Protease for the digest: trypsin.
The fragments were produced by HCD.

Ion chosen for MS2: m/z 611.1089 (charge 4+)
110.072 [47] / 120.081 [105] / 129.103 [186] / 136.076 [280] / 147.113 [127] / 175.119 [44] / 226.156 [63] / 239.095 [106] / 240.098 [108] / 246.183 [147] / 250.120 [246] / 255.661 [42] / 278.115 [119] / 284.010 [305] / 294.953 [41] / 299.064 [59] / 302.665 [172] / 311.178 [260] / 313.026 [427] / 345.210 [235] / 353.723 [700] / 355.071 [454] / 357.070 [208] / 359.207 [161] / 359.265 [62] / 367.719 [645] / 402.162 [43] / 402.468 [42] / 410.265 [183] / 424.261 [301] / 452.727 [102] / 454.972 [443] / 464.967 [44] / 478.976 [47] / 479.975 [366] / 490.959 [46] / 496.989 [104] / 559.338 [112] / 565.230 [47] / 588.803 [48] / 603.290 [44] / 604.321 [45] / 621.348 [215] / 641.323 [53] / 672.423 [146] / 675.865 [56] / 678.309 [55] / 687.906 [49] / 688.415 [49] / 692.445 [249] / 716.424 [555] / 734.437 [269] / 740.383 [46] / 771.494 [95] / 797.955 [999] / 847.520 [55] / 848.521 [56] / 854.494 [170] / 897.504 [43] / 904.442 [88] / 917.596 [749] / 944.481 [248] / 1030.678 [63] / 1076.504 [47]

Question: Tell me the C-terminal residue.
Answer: K, that is, lysine.

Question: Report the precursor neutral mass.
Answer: Applying (m/z − 1.00728) × 4 yields 2440.406 Da.

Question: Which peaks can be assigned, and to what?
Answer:
- 147.113: y1
- 246.183: y2
- 359.265: y3
- 692.445: y6
- 917.596: y8
- 1030.678: y9
- 687.906: y12^2
- 716.424: y13^2
- 797.955: y14^2
- 854.494: y15^2
- 621.348: b5
- 311.178: b5^2
- 734.437: b6
- 367.719: b6^2
- 847.520: b7
- 424.261: b7^2
- 129.103: y1-H2O
- 604.321: b5-NH3
- 302.665: b5-NH3^2
- 359.207: b6-NH3^2
- 226.156: internal PK
- 402.162: internal GSEQ
- 559.338: internal PKPHV
- 672.423: internal PKPHVI
- 110.072: imm(H)
- 136.076: imm(Y)
- 848.521: b7 13C

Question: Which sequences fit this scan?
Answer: KVHQQIIYGSEQIPKPHVIVK, 0.99